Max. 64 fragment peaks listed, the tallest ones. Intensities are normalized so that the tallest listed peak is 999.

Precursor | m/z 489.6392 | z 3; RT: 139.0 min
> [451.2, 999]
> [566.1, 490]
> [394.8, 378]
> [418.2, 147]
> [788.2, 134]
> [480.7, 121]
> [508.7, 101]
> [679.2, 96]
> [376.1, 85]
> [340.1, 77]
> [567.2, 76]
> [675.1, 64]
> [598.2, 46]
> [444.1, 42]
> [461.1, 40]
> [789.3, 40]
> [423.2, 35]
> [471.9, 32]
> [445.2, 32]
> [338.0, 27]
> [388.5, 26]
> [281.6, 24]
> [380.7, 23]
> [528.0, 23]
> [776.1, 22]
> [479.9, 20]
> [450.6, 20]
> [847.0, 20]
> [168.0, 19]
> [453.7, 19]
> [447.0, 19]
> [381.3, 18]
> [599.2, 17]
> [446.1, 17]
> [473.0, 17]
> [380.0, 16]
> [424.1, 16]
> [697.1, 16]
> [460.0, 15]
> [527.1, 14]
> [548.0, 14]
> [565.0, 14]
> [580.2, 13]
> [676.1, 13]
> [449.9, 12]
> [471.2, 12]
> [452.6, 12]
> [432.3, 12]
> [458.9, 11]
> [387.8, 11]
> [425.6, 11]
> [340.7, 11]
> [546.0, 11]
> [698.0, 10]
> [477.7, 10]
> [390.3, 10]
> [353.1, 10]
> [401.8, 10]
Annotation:
451.2,y1
394.8,b4++
418.2,b1
788.2,b4
508.7,b6++
679.2,y3
340.1,y3++
675.1,b3
444.1,b5++
461.1,y5++
789.3,b4 iso1
676.1,b3 iso1
Possible sequences:
  (+304.21)-LQEIVEK(+304.21) (fairly high)
Formula: C54[13C]14H117N11[15N]4O19; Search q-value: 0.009

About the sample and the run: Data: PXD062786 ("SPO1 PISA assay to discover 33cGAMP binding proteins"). Biological source: Bacillus phage SPO1. Recorded for this sample: material: phage-infected cell lysate; extract: soluble protein after heat treatment (PISA); multiplexed conditions: buffer control, 3′3′-cGAMP 200 µM, 3′3′-cGG 200 µM; heat gradient 48–58 °C. The proteins were cleaved with trypsin. Mass spectrometer: Orbitrap Eclipse. Fragmentation method: CID. Fragments were measured at unit resolution, so match them within 0.5 m/z.